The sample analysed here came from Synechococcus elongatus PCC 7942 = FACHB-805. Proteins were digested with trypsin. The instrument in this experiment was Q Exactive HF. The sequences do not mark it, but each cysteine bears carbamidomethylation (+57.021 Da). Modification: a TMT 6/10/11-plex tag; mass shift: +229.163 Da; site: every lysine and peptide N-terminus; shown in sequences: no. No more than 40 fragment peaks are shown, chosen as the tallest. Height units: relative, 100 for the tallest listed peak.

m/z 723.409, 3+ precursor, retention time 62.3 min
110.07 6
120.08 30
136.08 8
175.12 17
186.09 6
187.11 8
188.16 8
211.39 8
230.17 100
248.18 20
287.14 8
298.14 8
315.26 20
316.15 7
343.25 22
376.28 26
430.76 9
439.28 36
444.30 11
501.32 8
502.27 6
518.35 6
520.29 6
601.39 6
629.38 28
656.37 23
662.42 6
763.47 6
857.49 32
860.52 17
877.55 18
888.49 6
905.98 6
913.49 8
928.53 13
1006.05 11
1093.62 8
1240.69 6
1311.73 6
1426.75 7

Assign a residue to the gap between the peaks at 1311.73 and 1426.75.
The separation is 115.02, consistent with aspartate (D) at residue mass 115.03.

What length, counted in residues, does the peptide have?
A total of 15 residues.

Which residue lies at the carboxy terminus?
Lysine (K).

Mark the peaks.
120.08 = imm(F), 186.09 = internal GQ, 230.17 = cleaved tag, 287.14 = internal TGQ, 315.26 = a(1), 343.25 = b(1), 376.28 = y(1), 430.76 = y(5)-17^2, 439.28 = y(5)^2, 444.30 = b(2), 501.32 = b(3), 502.27 = internal PTFR, 601.39 = a(4), 629.38 = b(4), 656.37 = y(9)^2, 662.42 = y(3)-17, 763.47 = y(4)-17, 857.49 = b(6), 860.52 = y(5)-17, 877.55 = y(5), 913.49 = y(14)^2, 928.53 = b(7), 1093.62 = y(7), 1240.69 = y(8), 1311.73 = y(9), 1426.75 = y(10)

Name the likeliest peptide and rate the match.
LTGQLDAFSEPTFRK (prob. 99%)

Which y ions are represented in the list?
y1, y5, y7, y8, y9, y10 and y14.

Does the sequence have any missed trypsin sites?
1 skipped, after R14.

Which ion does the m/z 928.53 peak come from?
m/z 928.53 = b(7); the first 7 residues (LTGQLDA), charge 1+.